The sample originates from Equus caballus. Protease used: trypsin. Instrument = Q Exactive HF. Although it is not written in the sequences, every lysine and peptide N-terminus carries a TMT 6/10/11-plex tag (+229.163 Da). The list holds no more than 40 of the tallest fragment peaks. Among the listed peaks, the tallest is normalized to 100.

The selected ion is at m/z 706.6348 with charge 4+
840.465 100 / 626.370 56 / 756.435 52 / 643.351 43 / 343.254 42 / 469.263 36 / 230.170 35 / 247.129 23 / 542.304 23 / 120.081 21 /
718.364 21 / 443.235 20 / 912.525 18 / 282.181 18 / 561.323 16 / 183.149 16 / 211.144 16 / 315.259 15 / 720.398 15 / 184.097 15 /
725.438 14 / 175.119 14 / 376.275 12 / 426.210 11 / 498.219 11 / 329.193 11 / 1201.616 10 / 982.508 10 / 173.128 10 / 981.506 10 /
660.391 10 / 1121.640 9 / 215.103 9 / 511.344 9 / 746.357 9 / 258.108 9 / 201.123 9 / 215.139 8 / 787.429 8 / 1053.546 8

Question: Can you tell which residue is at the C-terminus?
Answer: Arginine, written R.

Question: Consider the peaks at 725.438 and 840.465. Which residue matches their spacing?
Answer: Gap: 115.027 | Match: aspartate (D) | Residue mass: 115.027

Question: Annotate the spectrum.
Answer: y1 +R = 175.12, y3 +GP = 329.19, y4 +N = 443.24, y5 +V = 542.30, y6 +T = 643.35, y7 +L = 756.44, y9 +GV = 912.53, y12 +SSD = 1201.62, b1 +I = 343.25, b3 +PA = 511.34, b4 +D = 626.37, b5 +V = 725.44, b6 +D = 840.47, b9 +PLA = 1121.64, y4-NH3 = 426.21, a1 = 315.26, int(SL-CO) = 173.13, int(PL-CO) = 183.15, int(SL) = 201.12, int(PL) = 211.14, int(DV) = 215.10, int(IT) = 215.14, int(PLA) = 282.18, int(PADVD) = 498.22, whole tag = 230.17

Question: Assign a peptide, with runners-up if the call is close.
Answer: IPADVDPLAITSSLSSDGVLTVNGPR
ID confidence: confident
Alternatives: -

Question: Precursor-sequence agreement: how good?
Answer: Theory gives m/z 706.6380; the error is then -4.5 ppm.

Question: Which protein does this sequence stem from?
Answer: Alpha-crystallin B chain (CRYAB, F6SYI2), residues 117 to 142.

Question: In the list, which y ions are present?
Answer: y1, y3, y4, y5, y6, y7, y9 and y12.

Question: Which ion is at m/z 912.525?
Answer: Ion: y9. m/z: 912.525. Corresponds to the last 9 residues (GVLTVNGPR), charge 1+.